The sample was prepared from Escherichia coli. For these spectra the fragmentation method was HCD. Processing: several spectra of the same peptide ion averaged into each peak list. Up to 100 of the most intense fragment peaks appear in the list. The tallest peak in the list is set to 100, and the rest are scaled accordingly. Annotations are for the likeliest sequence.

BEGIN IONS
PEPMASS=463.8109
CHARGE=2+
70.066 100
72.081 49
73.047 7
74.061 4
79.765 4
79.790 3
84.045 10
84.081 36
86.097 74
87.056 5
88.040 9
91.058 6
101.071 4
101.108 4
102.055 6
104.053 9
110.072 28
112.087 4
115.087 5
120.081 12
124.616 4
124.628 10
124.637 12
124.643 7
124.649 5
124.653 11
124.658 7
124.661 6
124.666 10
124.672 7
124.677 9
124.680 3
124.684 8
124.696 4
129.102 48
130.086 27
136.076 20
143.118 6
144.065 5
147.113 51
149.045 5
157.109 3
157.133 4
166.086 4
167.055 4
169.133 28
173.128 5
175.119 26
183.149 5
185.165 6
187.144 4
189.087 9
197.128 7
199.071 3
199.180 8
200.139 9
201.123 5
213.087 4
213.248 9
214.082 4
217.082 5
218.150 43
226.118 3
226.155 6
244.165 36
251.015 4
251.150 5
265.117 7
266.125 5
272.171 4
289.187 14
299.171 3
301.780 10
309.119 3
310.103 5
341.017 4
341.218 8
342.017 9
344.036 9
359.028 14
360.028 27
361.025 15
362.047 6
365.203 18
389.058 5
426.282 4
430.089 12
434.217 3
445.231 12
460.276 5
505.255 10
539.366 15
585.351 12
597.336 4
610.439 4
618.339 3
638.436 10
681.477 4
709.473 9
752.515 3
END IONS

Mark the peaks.
147.113 -> y(1) +K, 218.150 -> y(2) +A, 289.187 -> y(3) +A, 426.282 -> b(4), 539.366 -> b(5) +L, 638.436 -> b(6) +V, 709.473 -> b(7) +A, 129.102 -> y(1)-H2O, 130.086 -> y(1)-NH3, 200.139 -> y(2)-H2O, 201.123 -> y(2)-NH3, 610.439 -> a(6), 681.477 -> a(7), 72.081 -> imm V, 84.081 -> imm K-NH3, 86.097 -> imm L/I, 101.108 -> imm K, 112.087 -> imm R-NH3

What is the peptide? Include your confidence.
RIGVLVAAK (0.99)

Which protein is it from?
Elongation factor Ts (tsf, P0A6P1), residues 151 to 159.

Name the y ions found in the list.
y1, y2 and y3.

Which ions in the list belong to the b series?
b4, b5, b6 and b7.

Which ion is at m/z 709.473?
The peak at m/z 709.473 is the ion b(7), which here means the first 7 residues (RIGVLVA), charge 1+.